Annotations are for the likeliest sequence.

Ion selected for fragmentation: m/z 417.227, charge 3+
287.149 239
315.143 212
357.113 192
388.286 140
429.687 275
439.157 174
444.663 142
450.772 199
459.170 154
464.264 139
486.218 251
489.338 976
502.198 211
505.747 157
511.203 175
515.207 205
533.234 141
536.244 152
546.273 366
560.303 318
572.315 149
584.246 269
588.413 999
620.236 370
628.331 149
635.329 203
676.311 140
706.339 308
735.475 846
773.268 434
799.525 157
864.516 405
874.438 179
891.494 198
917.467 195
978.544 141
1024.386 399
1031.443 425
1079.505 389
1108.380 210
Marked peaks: 388.286 [y3]; 489.338 [y4]; 588.413 [y5]; 735.475 [y6]; 864.516 [y7]; 515.207 [b5]
Leading candidate: AAENEFVTLKK (near certain)
Molecular formula: C56H92N14O18 | Explained intensity: 31% | Bonds covered: 5 of 10 | Observed mass: 1248.659 Da | Cleavage: one end was not made by the enzyme | Residues whose order the peaks leave open: A1-N4, L9-K11

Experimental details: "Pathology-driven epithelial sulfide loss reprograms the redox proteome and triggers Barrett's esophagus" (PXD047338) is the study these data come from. Sample from Homo sapiens. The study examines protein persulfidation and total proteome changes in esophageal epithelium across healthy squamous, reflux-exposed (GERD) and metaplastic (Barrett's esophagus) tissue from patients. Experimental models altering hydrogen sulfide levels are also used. Sample details: material: esophageal biopsy. Digestion protease: trypsin. Instrument | timsTOF Pro 2.